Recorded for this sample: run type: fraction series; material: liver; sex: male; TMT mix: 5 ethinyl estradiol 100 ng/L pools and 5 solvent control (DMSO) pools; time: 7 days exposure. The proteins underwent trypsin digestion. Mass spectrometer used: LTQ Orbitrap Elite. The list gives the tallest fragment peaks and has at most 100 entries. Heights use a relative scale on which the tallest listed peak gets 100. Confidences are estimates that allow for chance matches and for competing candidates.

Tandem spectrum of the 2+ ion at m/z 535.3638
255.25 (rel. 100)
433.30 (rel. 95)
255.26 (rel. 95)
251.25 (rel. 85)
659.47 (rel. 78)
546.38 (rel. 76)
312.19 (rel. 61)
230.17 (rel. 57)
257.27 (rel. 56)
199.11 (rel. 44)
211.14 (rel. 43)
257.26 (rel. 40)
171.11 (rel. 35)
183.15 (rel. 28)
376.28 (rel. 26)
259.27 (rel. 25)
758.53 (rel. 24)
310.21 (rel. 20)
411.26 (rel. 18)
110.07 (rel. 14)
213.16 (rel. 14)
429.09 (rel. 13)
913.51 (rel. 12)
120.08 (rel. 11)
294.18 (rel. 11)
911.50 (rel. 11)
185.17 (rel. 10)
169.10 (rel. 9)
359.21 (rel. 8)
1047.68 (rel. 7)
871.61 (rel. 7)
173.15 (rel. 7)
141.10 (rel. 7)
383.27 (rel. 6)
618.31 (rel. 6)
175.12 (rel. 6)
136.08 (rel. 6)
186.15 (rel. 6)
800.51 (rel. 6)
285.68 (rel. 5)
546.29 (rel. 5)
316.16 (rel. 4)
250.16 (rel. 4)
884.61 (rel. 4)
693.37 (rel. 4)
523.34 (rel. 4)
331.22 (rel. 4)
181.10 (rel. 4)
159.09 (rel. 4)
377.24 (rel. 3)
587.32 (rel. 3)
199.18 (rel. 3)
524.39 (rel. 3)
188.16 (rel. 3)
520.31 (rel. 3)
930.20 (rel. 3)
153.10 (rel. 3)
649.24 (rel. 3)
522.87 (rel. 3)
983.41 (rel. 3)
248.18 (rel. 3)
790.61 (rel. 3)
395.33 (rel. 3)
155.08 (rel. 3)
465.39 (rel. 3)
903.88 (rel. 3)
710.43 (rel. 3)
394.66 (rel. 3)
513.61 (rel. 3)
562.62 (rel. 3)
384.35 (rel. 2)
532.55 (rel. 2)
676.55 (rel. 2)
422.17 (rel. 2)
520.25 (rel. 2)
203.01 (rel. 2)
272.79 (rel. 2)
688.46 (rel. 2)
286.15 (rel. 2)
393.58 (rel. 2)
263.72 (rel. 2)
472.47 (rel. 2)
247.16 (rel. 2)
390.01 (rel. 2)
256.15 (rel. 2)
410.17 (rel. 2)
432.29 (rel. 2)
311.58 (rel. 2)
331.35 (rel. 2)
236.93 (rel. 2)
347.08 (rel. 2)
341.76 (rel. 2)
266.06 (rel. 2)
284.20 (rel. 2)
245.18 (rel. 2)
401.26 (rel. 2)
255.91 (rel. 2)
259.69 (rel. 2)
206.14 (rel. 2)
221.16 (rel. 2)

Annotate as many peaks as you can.
171.11 a2, 181.10 b2-H2O, 199.11 b2, 230.17 cleaved tag, 284.20 a3, 294.18 b3-H2O, 310.21 internal-PLV, 312.19 b3, 376.28 y1, 383.27 a4, 411.26 b4, 433.30 y2, 546.38 y3, 659.47 y4, 758.53 y5, 871.61 y6

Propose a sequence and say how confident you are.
{"TPLVIIGK(tmt)": "99%"}